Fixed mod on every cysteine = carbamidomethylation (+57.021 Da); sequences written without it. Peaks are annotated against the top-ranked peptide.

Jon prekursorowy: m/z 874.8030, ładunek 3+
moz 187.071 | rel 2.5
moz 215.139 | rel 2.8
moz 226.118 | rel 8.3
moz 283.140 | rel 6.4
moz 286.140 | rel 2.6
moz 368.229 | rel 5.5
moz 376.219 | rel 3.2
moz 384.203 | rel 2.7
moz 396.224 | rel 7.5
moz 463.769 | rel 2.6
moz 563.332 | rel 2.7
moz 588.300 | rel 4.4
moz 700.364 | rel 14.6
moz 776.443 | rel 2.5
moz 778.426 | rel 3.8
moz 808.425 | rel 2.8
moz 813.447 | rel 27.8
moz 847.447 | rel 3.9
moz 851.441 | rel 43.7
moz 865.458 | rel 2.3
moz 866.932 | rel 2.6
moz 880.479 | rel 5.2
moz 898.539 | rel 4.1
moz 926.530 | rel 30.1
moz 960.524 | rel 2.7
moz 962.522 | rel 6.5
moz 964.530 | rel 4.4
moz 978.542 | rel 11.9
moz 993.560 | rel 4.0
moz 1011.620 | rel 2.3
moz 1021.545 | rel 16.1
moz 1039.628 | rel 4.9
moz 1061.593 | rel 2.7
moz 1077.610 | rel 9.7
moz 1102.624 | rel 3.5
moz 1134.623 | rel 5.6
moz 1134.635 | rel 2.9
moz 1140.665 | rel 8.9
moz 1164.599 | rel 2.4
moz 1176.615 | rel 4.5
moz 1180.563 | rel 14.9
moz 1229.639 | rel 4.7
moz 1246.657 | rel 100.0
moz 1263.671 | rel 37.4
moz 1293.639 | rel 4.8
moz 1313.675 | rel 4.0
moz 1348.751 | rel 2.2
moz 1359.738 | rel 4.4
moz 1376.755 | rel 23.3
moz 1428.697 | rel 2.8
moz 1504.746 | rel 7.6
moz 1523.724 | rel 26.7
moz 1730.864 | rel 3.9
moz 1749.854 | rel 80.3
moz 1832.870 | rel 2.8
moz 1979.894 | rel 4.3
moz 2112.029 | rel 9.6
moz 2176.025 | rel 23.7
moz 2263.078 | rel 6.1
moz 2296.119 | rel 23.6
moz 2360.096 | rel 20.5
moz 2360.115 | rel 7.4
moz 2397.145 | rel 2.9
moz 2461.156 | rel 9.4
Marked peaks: 283.140 -> internal-PQG, 286.140 -> internal-VGE, 384.203 -> b3, 396.224 -> internal-IPQG, 778.426 -> b7, 847.447 -> b8-H2O, 851.441 -> y7, 865.458 -> b8, 960.524 -> b9-H2O, 964.530 -> y8, 978.542 -> b9, 1021.545 -> y9, 1077.610 -> b10, 1134.635 -> b11, 1229.639 -> y11-NH3, 1246.657 -> y11, 1263.671 -> b12, 1359.738 -> y12, 1376.755 -> b13
Ranking:
  VFHPPSISLVGEIPQGLPTFSFPR, probability 90%
Mods: none; Chemical formula: C125H188N30O32; Calculated monoisotopic mass: 2621.4006 Da; Precursor mass error: -5.1 ppm; Bond coverage: 11 of 23; Precursor neutral mass: 2621.387 Da

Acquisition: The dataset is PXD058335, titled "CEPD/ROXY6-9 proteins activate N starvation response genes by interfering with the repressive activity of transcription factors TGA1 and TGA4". Sample organism: Arabidopsis thaliana. Sample conditions: strain: Col-0; material: root; treatment: biotin 150 µM, 1 h; extract: streptavidin pull-down of biotinylated proteins. The protein sample was treated with trypsin for digestion. The experiment used Q Exactive HF as its mass spectrometer. Fragment m/z values are singly charged equivalents where a charge could be assigned, and as recorded otherwise.